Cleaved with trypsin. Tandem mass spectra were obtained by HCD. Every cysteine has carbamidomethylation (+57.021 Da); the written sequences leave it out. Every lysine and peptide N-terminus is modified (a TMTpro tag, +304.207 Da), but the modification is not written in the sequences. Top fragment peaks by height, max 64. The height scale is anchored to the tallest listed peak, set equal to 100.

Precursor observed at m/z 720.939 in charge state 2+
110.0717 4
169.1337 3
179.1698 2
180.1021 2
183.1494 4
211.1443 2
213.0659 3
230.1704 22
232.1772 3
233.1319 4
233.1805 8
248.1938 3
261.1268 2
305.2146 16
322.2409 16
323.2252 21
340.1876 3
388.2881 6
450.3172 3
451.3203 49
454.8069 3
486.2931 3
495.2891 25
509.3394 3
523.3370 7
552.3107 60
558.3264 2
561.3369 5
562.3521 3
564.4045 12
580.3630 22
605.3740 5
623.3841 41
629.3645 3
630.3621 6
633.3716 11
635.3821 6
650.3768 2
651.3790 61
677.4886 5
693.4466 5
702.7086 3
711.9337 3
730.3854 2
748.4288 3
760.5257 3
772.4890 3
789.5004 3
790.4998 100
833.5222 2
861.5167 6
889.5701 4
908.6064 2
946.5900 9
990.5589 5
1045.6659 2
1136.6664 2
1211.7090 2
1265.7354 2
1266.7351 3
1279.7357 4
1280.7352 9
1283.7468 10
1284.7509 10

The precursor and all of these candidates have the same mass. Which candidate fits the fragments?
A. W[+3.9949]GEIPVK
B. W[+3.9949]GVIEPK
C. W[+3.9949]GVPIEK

Answer: C
b and y ion matches: 7 for A, 8 for B and 12 for C.

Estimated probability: 90%
Fragment ions: 451.3203 is y1; 580.3630 is y2; 693.4466 is y3; 790.4998 is y4; 889.5701 is y5; 946.5900 is y6; 495.2891 is b1; 552.3107 is b2; 651.3790 is b3; 748.4288 is b4; 861.5167 is b5; 990.5589 is b6; 562.3521 is y2-H2O; 772.4890 is y4-H2O; 633.3716 is b3-H2O; 623.3841 is a3; 833.5222 is a5; 711.9337 is precursor-H2O 2+; 183.1494 is int PI-CO; 211.1443 is int PI; 340.1876 is int PIE; 305.2146 is whole tag